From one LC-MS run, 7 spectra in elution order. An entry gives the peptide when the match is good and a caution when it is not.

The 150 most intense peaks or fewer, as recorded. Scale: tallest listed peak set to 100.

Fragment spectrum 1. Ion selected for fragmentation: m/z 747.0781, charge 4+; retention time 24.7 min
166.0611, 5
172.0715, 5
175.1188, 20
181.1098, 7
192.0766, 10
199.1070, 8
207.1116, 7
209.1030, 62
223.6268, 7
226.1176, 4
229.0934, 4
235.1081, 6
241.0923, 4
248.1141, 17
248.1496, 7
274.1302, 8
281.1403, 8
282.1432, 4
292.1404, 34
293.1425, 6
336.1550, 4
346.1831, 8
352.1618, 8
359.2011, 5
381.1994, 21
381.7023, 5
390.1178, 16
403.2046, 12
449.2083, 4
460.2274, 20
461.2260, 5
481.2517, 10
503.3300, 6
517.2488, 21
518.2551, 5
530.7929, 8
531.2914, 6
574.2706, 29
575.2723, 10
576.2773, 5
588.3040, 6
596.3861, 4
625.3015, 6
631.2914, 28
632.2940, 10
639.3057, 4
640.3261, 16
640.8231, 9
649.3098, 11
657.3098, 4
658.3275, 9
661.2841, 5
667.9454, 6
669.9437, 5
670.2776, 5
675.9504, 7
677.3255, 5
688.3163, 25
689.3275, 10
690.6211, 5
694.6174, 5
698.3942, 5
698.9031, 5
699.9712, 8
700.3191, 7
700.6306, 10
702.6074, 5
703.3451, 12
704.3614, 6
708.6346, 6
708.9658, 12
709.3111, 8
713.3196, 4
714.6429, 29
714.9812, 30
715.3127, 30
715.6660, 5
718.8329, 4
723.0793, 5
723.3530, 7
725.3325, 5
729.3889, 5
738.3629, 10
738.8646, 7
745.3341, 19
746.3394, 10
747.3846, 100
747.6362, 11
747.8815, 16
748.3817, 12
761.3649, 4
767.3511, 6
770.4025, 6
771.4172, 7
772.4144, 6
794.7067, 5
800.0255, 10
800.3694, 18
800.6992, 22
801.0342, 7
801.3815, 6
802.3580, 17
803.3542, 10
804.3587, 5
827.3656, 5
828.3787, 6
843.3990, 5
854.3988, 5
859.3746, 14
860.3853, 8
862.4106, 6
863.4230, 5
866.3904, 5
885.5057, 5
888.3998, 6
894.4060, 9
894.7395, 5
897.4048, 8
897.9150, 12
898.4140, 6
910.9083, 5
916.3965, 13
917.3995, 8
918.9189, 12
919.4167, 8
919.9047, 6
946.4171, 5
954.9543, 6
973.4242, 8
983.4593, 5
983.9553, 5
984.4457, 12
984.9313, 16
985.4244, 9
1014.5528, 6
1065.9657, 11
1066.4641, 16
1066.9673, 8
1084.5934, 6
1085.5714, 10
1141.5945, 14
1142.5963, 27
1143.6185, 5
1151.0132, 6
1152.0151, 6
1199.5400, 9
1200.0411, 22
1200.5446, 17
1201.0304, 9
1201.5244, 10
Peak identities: 175.1188 = y1, 346.1831 = y4, 403.2046 = y5, 460.2274 = y6, 517.2488 = y7, 574.2706 = y8, 631.2914 = y9, 688.3163 = y10, 745.3341 = y11, 802.3580 = y12, 859.3746 = y13, 916.3965 = y14, 973.4242 = y15, 918.9189 = y25++, 984.4457 = y26++, 1065.9657 = y27++, 1151.0132 = y29++, 1199.5400 = y30++, 800.0255 = y30+++, 209.1030 = b2, 390.1178 = b3, 292.1404 = b3-H3PO4, 181.1098 = a2, 172.0715 = internal GGG, 229.0934 = internal GGGG, 293.1425 = b3-H3PO4 13C, 518.2551 = y7 13C, 575.2723 = y8 13C, 576.2773 = y8 13C2, 632.2940 = y9 13C, 746.3394 = y11 13C, 803.3542 = y12 13C, 804.3587 = y12 13C2, 860.3853 = y13 13C, 917.3995 = y14 13C, 919.4167 = y25++ 13C, 1066.4641 = y27++ 13C, 1066.9673 = y27++ 13C2, 1200.0411 = y30++ 13C, 1200.5446 = y30++ 13C2
Call: AHT[+79.9663]PTPGIYMGRPTHSGGGGGGGGGGGGGGGGGGR
Conf.: secure
Share of listed intensity explained: 37%; Protein: Transformer-2 protein homolog alpha (Tra2a, E9QP00); Order not fixed by the main ion series: A1-H2, P4-T5, G7-I8, G11-G20

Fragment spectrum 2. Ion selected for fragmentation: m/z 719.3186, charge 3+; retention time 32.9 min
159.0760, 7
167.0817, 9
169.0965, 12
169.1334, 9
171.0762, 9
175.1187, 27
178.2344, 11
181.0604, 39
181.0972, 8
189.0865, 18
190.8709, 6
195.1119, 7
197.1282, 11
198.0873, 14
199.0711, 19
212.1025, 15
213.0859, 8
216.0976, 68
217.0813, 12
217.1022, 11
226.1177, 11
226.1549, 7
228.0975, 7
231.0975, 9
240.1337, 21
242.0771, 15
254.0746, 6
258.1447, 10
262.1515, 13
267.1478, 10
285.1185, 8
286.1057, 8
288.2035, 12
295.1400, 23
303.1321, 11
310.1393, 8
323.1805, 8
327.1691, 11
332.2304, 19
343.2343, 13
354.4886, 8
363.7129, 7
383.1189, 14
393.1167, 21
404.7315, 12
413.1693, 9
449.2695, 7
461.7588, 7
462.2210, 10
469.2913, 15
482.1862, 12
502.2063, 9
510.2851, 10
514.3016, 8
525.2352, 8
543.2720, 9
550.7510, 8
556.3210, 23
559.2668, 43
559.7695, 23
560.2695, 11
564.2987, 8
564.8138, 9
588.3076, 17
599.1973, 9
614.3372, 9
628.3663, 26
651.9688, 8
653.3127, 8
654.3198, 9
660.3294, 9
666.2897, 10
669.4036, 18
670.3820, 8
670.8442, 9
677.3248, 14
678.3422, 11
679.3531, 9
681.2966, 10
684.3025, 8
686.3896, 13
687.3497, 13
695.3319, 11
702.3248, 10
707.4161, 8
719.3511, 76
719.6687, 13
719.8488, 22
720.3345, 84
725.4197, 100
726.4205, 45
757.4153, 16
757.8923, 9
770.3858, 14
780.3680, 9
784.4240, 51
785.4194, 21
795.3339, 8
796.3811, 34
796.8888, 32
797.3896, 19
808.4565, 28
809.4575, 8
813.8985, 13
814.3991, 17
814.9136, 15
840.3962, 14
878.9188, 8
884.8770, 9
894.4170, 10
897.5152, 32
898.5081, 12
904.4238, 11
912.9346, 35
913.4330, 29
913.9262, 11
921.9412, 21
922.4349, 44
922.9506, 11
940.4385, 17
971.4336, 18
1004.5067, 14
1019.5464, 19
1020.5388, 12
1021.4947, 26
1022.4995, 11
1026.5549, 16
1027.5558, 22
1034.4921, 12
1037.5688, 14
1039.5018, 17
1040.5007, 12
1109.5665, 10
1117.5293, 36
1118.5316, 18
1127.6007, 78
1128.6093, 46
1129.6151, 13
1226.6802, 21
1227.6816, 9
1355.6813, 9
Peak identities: 332.2304 = y3, 469.2913 = y4, 556.3210 = y5, 669.4036 = y6, 784.4240 = y7, 897.5152 = y8, 449.2695 = y8++, 1026.5549 = y9, 1127.6007 = y10, 564.2987 = y10++, 1226.6802 = y11, 216.0976 = b2, 303.1321 = b3, 770.3858 = y14-H3PO4++, 813.8985 = y15-H3PO4++, 921.9412 = y17-H3PO4++, 198.0873 = b2-H2O, 199.0711 = b2-NH3, 285.1185 = b3-H2O, 286.1057 = b3-NH3, 323.1805 = internal HGK, 217.1022 = b2 13C, 814.3991 = y15-H3PO4++ 13C, 922.4349 = y17-H3PO4++ 13C, 1128.6093 = y10 13C, 1129.6151 = y10 13C2, 1227.6816 = y11 13C
Call: SQSESS[+79.9663]DEVTELDLSHGKK
Conf.: probable
Could also be: SQSES[+79.9663]SDEVTELDLSHGKK (outside chance)
Share of listed intensity explained: 25%; Protein: C2 domain-containing protein 5 (C2cd5, Q7TPS5); Order not fixed by the main ion series: S1-Q2, E4-E8, G17-K19

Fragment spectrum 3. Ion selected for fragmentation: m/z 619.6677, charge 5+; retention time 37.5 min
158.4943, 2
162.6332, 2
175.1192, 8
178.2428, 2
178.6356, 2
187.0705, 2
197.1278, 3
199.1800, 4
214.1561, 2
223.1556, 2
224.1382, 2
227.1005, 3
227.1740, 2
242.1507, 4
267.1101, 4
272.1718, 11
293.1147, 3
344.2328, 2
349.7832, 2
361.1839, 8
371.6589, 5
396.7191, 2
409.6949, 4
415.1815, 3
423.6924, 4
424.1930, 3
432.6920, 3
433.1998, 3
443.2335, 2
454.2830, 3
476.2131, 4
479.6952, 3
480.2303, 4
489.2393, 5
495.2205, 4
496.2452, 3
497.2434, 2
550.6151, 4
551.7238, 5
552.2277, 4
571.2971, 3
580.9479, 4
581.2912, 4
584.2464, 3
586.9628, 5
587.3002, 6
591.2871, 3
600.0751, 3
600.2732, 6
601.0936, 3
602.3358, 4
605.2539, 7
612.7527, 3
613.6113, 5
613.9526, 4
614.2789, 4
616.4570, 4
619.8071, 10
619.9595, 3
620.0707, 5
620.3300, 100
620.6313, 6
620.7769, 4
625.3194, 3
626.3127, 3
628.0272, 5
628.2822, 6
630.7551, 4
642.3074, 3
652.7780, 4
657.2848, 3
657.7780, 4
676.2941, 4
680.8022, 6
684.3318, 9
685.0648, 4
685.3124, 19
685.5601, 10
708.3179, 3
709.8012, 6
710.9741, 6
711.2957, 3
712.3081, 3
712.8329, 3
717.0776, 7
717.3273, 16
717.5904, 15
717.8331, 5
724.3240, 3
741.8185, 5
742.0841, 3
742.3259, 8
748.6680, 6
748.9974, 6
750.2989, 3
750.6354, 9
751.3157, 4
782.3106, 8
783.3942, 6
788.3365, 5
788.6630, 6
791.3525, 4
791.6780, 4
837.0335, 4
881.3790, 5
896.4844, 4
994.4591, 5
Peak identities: 175.1192 = y1, 361.1839 = y3, 476.2131 = y4, 605.2539 = y5, 742.3259 = y6, 371.6589 = y6++, 479.6952 = y8++, 551.7238 = y10++, 630.7551 = y12++, 625.3194 = b5, 657.2848 = y13-H2O++, 600.0751 = precursor-H3PO4^5, 552.2277 = y10++ 13C, 600.2732 = precursor-H3PO4^5 13C
Call: MKLDHELS[+79.9663]LDRESEAGTGSSEHEDGER
Conf.: uncertain
Could also be: MKLDHELSLDRES[+79.9663]EAGTGSSEHEDGER (outside chance)
Protein: DmX-like protein 2 (Dmxl2, Q8BPN8)

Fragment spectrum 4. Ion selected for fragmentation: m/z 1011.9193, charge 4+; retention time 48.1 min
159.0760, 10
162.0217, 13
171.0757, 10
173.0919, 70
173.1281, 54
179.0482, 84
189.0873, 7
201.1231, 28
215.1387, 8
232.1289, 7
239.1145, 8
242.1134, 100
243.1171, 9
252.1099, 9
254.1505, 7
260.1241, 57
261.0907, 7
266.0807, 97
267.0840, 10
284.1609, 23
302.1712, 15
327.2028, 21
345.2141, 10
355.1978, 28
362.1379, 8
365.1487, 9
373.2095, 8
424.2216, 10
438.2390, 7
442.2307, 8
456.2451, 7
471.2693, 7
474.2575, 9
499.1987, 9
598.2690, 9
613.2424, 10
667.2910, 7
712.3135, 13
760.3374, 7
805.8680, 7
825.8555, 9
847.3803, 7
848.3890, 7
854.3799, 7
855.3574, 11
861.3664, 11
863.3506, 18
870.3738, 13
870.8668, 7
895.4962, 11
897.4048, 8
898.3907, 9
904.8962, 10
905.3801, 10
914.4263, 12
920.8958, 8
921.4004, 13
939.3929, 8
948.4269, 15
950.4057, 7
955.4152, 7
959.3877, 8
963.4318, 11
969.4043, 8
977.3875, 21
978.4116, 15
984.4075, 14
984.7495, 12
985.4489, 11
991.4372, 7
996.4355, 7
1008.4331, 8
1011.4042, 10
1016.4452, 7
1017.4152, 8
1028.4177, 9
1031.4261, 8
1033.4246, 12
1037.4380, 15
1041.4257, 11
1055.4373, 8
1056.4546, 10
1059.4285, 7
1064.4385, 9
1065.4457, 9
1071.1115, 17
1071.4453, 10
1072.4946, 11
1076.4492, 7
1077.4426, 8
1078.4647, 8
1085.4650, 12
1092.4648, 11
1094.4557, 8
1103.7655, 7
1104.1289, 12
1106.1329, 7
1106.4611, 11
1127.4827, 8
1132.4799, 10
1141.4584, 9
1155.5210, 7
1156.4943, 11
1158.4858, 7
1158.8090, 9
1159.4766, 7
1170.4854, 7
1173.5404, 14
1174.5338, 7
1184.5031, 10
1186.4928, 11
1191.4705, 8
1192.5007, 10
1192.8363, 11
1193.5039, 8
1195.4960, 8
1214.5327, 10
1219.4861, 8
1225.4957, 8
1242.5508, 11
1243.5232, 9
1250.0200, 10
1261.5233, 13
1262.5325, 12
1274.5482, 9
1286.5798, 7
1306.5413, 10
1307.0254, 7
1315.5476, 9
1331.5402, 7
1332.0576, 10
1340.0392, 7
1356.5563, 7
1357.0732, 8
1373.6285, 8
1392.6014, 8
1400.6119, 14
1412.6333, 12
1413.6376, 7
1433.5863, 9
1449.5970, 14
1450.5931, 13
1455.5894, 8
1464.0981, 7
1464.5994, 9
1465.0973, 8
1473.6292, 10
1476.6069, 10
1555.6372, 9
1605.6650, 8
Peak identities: 179.0482 = y1, 266.0807 = y2, 365.1487 = y3, 863.3506 = y7, 977.3875 = y8, 1076.4492 = y9, 1261.5233 = y11, 1392.6014 = y12, 1449.5970 = y13, 173.0919 = b2, 260.1241 = b3, 373.2095 = b4, 474.2575 = b5, 1400.6119 = b14, 1184.5031 = b34+++, 959.3877 = y8-H2O, 1059.4285 = y9-NH3, 1186.4928 = y10-H2O, 1243.5232 = y11-H2O, 1464.0981 = y27-H2O++, 242.1134 = b3-H2O, 355.1978 = b4-H2O, 456.2451 = b5-H2O, 1037.4380 = b20-NH3++, 1225.4957 = b24-NH3++, 1476.6069 = b29-NH3++, 232.1289 = a3, 345.2141 = a4, 159.0760 = internal AS, 171.0757 = internal TS-H2O, 173.1281 = internal SL-CO, 189.0873 = internal TS, 201.1231 = internal SL, 215.1387 = internal LT, 239.1145 = internal HT, 252.1099 = internal NH, 261.0907 = internal ME, 284.1609 = internal SLT-H2O, 302.1712 = internal SLT, 362.1379 = internal TME, 499.1987 = internal HTME, 243.1171 = b3-H2O 13C, 267.0840 = y2 13C, 1262.5325 = y11 13C, 1450.5931 = y13 13C, 1464.5994 = y27-H2O++ 13C, 1465.0973 = y27-H2O++ 13C2
Call: TASLTSAS[+79.9663]SVDGSRPQPC[+57.0215]AHSDSSEGMGQVNHTMEVSC[+57.0215]
Conf.: outside chance
Could also be: TASLTSASS[+79.9663]VDGSRPQPC[+57.0215]AHSDSSEGMGQVNHTMEVSC[+57.0215] (outside chance); TASLTS[+79.9663]ASSVDGSRPQPC[+57.0215]AHSDSSEGMGQVNHTMEVSC[+57.0215] (outside chance); TASLTSASSVDGS[+79.9663]RPQPC[+57.0215]AHSDSSEGMGQVNHTMEVSC[+57.0215] (outside chance)

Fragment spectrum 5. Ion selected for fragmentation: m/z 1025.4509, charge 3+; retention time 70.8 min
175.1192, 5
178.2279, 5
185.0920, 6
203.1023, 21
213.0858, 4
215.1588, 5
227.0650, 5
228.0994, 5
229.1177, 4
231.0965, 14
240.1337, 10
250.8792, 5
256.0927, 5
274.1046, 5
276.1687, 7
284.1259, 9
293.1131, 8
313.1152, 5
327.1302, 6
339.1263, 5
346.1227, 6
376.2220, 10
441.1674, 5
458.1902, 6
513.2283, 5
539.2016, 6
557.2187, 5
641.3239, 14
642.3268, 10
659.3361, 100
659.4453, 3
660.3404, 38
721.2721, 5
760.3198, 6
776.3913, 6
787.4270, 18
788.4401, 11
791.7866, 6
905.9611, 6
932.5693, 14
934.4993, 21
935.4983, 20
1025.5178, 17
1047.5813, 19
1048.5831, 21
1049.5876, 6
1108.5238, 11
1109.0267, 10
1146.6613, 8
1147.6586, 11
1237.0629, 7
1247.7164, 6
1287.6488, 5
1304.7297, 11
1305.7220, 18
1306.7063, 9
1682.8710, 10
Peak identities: 376.2220 = y3, 659.3361 = y6, 787.4270 = y7, 934.4993 = y8, 1146.6613 = y10, 1247.7164 = y11, 1304.7297 = y12, 231.0965 = b2, 346.1227 = b3, 641.3239 = y6-H2O, 213.0858 = b2-H2O, 203.1023 = a2, 256.0927 = internal SEG-H2O, 274.1046 = internal SEG, 276.1687 = internal FK, 284.1259 = internal PGE, 293.1131 = internal YE, 513.2283 = internal PGETQ, 642.3268 = y6-H2O 13C, 660.3404 = y6 13C, 935.4983 = y8 13C, 1147.6586 = y10 13C
Call: TEDGSAKAGS[+79.9663]DYEYSEGTLVFKPGETQK
Conf.: outside chance
Could also be: TEDGS[+79.9663]AKAGSDYEYSEGTLVFKPGETQK (outside chance); TEDGSAKAGSDYEYS[+79.9663]EGTLVFKPGETQK (outside chance); TEDGSAKAGSDY[+79.9663]EYSEGTLVFKPGETQK (outside chance)

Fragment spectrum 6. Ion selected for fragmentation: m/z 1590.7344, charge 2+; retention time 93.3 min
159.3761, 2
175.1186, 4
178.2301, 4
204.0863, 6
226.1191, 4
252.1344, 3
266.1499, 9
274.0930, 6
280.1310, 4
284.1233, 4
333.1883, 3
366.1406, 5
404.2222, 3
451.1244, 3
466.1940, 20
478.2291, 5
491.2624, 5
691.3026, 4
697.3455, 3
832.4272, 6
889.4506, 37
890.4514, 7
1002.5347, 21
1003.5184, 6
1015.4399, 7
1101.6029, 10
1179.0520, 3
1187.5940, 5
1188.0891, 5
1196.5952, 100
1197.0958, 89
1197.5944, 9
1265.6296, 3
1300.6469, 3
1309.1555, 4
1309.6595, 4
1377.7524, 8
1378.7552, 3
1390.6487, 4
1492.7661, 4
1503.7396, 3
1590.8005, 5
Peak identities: 175.1186 = y1, 333.1883 = y3, 404.2222 = y4, 832.4272 = y10, 889.4506 = y11, 1002.5347 = y12, 1101.6029 = y13, 1377.7524 = y15, 1492.7661 = y16, 1196.5952 = y25++, 1309.1555 = y27++, 1187.5940 = y25-H2O++, 1300.6469 = y27-NH3++, 280.1310 = b3-H3PO4, 466.1940 = b5-H3PO4, 691.3026 = b7-H3PO4, 226.1191 = internal PQ, 266.1499 = internal PPA, 284.1233 = internal PGE, 451.1244 = internal S[+79.9663]PGE, 478.2291 = internal PPAPD, 491.2624 = internal PQPPA, 890.4514 = y11 13C, 1188.0891 = y25-H2O++ 13C, 1197.0958 = y25++ 13C, 1197.5944 = y25++ 13C2, 1309.6595 = y27++ 13C, 1378.7552 = y15 13C
Call: [+42.0106]-AS[+79.9663]PGEPQPPAPDTSSFDYLVIGGGSGGLASAR
Conf.: probable
Share of listed intensity explained: 86%; Protein: Glutathione reductase, mitochondrial (Gsr, P47791); Order not fixed by the main ion series: A1-E5, P6-Q7, P8-F16, Y18-L19, G23-L28, S30-A31

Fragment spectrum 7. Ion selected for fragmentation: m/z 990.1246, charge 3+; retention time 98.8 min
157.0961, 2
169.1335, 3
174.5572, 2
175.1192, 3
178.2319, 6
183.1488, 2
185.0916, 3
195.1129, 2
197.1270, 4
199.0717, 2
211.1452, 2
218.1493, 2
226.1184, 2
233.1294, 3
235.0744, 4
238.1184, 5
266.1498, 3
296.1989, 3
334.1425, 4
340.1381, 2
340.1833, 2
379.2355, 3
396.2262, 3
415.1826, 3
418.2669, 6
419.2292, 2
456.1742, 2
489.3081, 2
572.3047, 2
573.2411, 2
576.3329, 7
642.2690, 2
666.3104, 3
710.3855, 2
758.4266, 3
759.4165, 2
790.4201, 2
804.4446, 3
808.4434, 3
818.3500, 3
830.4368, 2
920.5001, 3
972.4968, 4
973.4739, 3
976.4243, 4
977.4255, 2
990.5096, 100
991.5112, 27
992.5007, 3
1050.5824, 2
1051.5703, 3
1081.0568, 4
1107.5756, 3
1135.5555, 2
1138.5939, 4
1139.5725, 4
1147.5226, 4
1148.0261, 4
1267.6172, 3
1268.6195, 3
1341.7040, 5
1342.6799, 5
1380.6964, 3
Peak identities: 1051.5703 = y8, 1138.5939 = y9, 1267.6172 = y10, 1380.6964 = y11, 973.4739 = y15++, 334.1425 = b3, 790.4201 = y6-NH3, 1268.6195 = y10 13C
Call: VSM[+15.9949]ILQS[+79.9663]PAFC[+57.0215]EELESMIQEQFKK
Conf.: probable
Share of listed intensity explained: 8%; Protein: Alpha-adducin (Add1, Q9QYC0); Order not fixed by the main ion series: V1-M3, I4-A9, F10-E13, M17-K24

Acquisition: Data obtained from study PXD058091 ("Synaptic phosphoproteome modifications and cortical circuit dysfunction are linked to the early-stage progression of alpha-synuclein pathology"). Species sampled: Mus musculus. The sample: strain: C57; material: sensorimotor cortex homogenate; treatment: alpha-synuclein preformed fibrils; time: 3 months post-injection; extract: phosphopeptide enrichment (PolyMAC). Proteolysis was carried out with trypsin. Spectra were acquired by HCD fragmentation; the instrument was Orbitrap Fusion Lumos.